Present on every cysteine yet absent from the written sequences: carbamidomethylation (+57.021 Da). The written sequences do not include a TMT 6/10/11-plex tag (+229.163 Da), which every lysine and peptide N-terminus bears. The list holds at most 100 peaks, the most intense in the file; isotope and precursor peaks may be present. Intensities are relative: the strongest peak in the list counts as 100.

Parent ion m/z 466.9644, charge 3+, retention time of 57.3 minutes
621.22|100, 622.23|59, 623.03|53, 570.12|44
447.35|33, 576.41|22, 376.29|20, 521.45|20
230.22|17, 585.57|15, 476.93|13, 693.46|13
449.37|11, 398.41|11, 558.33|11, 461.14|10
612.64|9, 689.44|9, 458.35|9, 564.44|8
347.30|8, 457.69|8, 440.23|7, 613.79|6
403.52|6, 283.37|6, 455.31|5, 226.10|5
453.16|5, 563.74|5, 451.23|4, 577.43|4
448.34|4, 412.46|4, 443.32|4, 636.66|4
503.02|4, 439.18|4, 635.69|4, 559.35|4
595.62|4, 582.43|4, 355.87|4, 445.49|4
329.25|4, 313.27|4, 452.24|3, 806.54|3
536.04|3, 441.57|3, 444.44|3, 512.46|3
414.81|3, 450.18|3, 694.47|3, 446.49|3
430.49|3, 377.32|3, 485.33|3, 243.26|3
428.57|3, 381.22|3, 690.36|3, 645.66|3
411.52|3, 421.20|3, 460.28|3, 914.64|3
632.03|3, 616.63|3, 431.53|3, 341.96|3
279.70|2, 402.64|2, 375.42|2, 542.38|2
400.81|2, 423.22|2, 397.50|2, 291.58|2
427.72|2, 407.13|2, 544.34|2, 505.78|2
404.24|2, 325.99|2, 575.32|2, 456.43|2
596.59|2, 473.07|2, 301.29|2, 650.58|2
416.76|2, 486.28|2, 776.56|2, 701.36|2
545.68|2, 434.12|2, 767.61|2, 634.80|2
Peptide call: VRPQLEAK
Estimated confidence: very strong
Runners-up: nothing close
PTMs: only the fixed ones
Elemental formula: C57[13C]8H113N15[15N]2O16
Theoretical neutral mass: 1397.8760 Da
Mass error: -3.3 ppm
Matched intensity: 23%
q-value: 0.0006
Precursor neutral mass: 1397.871 Da
Matched peaks: 329.25 [b1] | 376.29 [y1] | 377.32 [y1 13C] | 447.35 [y2] | 448.34 [y2 13C] | 461.14 [p-H2O 3+] | 476.93 [b6 2+] | 485.33 [b2] | 558.33 [y3-H2O] | 564.44 [b3-H2O] | 576.41 [y3] | 577.43 [y3 13C] | 582.43 [b3] | 689.44 [y4] | 690.36 [y4 13C] | 693.46 [b4-NH3] | 694.47 [b4-NH3 13C] | 914.64 [y6]

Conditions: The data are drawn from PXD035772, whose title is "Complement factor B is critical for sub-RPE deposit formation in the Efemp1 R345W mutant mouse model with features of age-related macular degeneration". The sample derives from Mus musculus. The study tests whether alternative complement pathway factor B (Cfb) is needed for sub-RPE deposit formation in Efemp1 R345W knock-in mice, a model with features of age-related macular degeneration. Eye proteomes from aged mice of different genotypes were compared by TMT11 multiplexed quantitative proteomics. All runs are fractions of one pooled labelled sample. Proteins were subjected to digestion with trypsin. Mass spectrometer Orbitrap Fusion Lumos, fragmentation CID. Fragment m/z values are accurate only to about 0.5.